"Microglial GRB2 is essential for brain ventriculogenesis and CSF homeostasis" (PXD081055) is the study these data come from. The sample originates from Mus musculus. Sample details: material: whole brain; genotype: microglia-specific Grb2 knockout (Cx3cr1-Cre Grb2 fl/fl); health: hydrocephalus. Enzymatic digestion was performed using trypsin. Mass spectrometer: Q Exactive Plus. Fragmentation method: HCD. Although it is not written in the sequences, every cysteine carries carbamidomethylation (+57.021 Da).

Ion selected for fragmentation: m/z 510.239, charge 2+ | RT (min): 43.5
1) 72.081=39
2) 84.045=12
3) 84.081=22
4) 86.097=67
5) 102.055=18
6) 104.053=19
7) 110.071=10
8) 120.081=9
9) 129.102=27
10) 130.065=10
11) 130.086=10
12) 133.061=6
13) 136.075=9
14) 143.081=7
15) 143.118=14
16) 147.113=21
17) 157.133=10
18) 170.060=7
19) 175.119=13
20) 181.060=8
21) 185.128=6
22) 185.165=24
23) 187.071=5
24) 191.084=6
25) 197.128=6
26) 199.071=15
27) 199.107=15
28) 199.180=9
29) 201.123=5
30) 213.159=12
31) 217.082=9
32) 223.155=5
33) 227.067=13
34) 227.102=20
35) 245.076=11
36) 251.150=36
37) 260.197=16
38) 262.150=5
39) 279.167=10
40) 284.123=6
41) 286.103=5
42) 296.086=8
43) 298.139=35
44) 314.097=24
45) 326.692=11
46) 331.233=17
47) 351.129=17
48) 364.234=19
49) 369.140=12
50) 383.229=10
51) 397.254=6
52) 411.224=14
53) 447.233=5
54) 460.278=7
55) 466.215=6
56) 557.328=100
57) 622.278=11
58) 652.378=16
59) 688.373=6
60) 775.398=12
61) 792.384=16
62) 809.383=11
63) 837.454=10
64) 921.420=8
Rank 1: EDSMPEALK
Conf.: 0.99
Modified residues: none
Formula: C42H70N10O17S
Calculated mass: 1018.4641 Da
Bond coverage: 7 of 8
From protein: FERM, ARHGEF and pleckstrin domain-containing protein 1 (Farp1, F8VPU2)
Residues: 575-583
Measured neutral mass: 1018.463 Da
Stretches of unproven order: E1-D2
Interpreted peaks: 557.328 y5, 86.097 L/I immonium, 298.139 internal PEA, 129.102 y1-H2O, 314.097 b3-H2O, 84.081 K-NH3 immonium, 147.113 y1, 104.053 M immonium, 102.055 a1, 331.233 y3, 260.197 y2, 411.224 internal PEAL, 227.067 b2-H2O, 84.045 E-H2O immonium, 775.398 y7, 245.076 b2, 130.086 y1-NH3, 279.167 y5^2+, 217.082 a2, 460.278 y4, 688.373 y6